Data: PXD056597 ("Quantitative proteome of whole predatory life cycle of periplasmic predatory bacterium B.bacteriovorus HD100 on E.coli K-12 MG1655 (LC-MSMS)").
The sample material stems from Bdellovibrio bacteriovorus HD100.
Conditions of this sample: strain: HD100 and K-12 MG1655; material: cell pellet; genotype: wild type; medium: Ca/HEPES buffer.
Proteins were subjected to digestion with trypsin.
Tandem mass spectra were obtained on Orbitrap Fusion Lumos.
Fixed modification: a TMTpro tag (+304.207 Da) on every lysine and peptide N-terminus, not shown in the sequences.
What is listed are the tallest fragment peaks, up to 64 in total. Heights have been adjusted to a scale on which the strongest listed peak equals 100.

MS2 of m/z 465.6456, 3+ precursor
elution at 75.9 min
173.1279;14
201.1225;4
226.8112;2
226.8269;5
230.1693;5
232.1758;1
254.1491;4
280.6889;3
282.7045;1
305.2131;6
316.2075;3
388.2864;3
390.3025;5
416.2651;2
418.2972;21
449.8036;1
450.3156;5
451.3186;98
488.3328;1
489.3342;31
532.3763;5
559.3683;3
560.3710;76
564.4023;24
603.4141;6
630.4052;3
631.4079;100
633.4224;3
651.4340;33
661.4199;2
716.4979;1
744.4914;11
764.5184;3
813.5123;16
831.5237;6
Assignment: IAAALSIK - 99%
Mods: only the fixed ones
Theoretical neutral mass: 1393.9154 Da
Precursor mass error: -0.3 ppm
Bonds covered: 7 of 7
Organism: Bdellovibrio bacteriovorus
Neutral mass: 1393.915 Da
Order not fixed by the main ion series: none
Annotation:
int LS-CO	173.1279
int LS	201.1225
y2²⁺	282.7045
tag ion	305.2131
a1	390.3025
b1	418.2972
y1	451.3186
b2	489.3342
a3	532.3763
b3	560.3710
y2	564.4023
a4	603.4141
b4	631.4079
y3-H2O	633.4224
y3	651.4340
a5	716.4979
b5	744.4914
y4	764.5184
b6-H2O	813.5123
b6	831.5237